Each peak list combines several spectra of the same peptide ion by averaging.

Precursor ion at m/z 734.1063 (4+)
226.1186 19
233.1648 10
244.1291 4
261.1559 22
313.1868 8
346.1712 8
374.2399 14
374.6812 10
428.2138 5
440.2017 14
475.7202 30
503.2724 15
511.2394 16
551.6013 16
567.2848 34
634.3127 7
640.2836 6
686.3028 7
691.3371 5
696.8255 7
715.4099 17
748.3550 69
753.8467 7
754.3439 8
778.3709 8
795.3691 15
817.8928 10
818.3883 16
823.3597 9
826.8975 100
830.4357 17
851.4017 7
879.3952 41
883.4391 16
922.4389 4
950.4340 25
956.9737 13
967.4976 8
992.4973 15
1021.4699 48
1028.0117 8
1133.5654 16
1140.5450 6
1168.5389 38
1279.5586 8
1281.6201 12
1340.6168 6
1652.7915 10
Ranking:
1. RGAFAMGGMAAFIPSKDEEHN[Deamidated]NQVLNK, strong
Mods: deamidation on N21
Chemical formula: C126H197N37O40S2
Calculated monoisotopic mass: 2932.3960 Da
Share of listed intensity explained: 83%
Bonds covered: 16 of 26
Protein's organism: Escherichia coli
Stretches of unproven order: R1-A5, S15-K16, D17-E19, N22-V24, N26-K27
Annotation:
  244.13 y2-NH3
  261.16 y2
  313.19 PSK internal
  346.17 b7 2+
  374.24 y3
  374.68 b8 2+
  428.21 PSKD internal
  440.20 b9 2+
  475.72 b10 2+
  503.27 b5
  511.24 b11 2+
  551.60 y14 3+
  634.31 b6
  686.30 PSKDEE internal
  691.34 b7
  715.41 y6
  748.36 b8
  778.37 y13 2+
  817.89 y14-H2O 2+
  818.39 y14-NH3 2+
  826.90 y14 2+
  830.44 y7
  851.40 a9
  879.40 b9
  883.44 y15 2+
  922.44 a10
  950.43 b10
  956.97 y16 2+
  967.50 y8
  992.50 y17 2+
  1021.47 b11
  1028.01 y18 2+
  1140.55 a12
  1168.54 b12
  1281.62 b13
  1340.62 y11
  1652.79 y14

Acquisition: This one is from Escherichia coli. Fragmentation was carried out by HCD.